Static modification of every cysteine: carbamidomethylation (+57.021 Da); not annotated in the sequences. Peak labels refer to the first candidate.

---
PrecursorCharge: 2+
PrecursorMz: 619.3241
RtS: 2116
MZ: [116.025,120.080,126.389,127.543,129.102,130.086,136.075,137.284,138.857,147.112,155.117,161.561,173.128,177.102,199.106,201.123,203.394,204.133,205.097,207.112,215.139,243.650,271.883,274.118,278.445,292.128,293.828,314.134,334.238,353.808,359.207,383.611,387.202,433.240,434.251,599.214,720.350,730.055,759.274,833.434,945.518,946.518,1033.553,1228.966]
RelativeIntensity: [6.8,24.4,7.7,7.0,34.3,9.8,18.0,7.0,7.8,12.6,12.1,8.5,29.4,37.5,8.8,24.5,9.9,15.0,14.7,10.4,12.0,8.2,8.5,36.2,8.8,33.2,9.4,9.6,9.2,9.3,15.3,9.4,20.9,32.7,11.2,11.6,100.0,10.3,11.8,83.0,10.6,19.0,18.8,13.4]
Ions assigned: 120.080 -> F immonium; 129.102 -> y1-H2O; 130.086 -> y1-NH3; 147.112 -> y1; 173.128 -> internal SI-CO; 177.102 -> a2; 201.123 -> internal SI; 204.133 -> y2; 205.097 -> b2; 215.139 -> internal IT; 274.118 -> b3-H2O; 292.128 -> b3; 387.202 -> b4-H2O; 433.240 -> y5; 720.350 -> y8; 833.434 -> y9; 946.518 -> y10; 1033.553 -> y11
Candidates, best first: {"GFSIITGETGAGK": "99%"}
Modifications: none; Theoretical neutral mass: 1236.6350 Da; Precursor mass error: -1.1 ppm; Matched intensity: 68%; Backbone bonds with an ion: 7 of 12; Protein match: DNA repair protein RecN (Fjoh_3465, A5FE92); Stretches of unproven order: G1-F2, T6-E8, T9-A11

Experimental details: The biological source of the sample is Flavobacterium johnsoniae UW101. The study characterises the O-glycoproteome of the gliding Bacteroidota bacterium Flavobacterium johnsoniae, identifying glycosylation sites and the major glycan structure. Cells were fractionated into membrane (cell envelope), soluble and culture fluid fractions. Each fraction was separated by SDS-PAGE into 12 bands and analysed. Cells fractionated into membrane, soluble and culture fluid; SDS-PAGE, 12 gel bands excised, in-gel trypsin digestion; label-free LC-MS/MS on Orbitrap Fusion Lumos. Sample details: strain: UW101; extract: SDS-PAGE gel bands, trypsin digest. Proteins were subjected to digestion with trypsin. Mass spectrometer: Orbitrap Fusion Lumos.